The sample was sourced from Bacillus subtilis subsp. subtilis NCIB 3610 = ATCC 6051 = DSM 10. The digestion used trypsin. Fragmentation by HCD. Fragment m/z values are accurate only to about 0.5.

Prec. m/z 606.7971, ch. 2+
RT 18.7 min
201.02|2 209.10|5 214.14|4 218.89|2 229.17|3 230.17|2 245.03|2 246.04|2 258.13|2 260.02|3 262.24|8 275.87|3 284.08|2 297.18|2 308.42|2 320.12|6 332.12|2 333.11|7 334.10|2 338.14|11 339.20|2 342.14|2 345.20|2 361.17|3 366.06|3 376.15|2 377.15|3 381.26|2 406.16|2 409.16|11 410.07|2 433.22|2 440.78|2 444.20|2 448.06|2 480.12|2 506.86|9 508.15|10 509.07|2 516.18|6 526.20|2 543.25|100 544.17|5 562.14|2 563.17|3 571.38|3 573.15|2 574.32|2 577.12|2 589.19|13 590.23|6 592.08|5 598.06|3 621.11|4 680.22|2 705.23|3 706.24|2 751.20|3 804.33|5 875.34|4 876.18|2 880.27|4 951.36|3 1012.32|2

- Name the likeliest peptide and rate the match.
  AEHAVLSGDAKD
ID confidence: 0.99

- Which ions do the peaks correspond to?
  y2 262.24; y3 333.11; y4 448.06; y6 592.08; y7 705.23; y8 804.33; y9 875.34; y10(2+) 506.86; b2 201.02; b3 338.14; b4 409.16; b5 508.15; b9 880.27; b10 951.36; b3-H2O 320.12; a5 480.12; b4 iso1 410.07; b5 iso1 509.07; y7 iso1 706.24; y9 iso1 876.18

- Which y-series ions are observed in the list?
  y2, y3, y4, y6, y7, y8, y9 and y10.

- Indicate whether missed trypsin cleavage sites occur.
  Total missed: 1 (after K11).

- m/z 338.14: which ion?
  m/z 338.14, ion b3, the first 3 residues (AEH), charge 1+.

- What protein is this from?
  Dipeptide transport ATP-binding protein DppD (dppD, P26905), residues 324 to 335.